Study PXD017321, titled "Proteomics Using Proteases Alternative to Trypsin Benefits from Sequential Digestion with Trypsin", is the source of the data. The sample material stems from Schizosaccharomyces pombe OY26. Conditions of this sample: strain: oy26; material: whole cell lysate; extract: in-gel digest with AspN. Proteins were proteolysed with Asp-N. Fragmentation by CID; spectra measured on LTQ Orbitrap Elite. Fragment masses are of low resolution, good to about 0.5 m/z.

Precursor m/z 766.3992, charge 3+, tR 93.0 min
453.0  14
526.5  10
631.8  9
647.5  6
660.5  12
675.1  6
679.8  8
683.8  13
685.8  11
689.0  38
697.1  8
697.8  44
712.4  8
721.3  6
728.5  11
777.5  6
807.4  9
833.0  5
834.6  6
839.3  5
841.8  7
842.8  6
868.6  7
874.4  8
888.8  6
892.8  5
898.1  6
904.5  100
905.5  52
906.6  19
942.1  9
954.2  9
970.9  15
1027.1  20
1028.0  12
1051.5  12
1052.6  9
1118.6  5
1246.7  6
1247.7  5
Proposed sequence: DENGSIKLFNKFPFEGVEVK, probability 0.99
Mods: none
Molecular formula: C106H161N25O32
Monoisotopic mass: 2296.1739 Da
Precursor error: +0.8 ppm
Backbone bonds with an ion: 10 of 19
Protein match: Small ribosomal subunit protein uS7A (rps5, O14277)
Position in protein: 13-32
Neutral mass: 2296.176 Da
Order not fixed by the main ion series: E2-S5, L8-F9, E15-K20
Peak annotations:
453.0 y8²⁺
526.5 y9²⁺
647.5 y11²⁺
660.5 y6
697.8 b12²⁺
728.5 y19³⁺
777.5 y13²⁺
807.4 y7
839.3 b8-H2O
841.8 y14²⁺
898.1 y15²⁺
904.5 y8
905.5 y8+i
1051.5 y9
1052.6 y9+i
1118.6 b10
1246.7 b11
1247.7 b11+i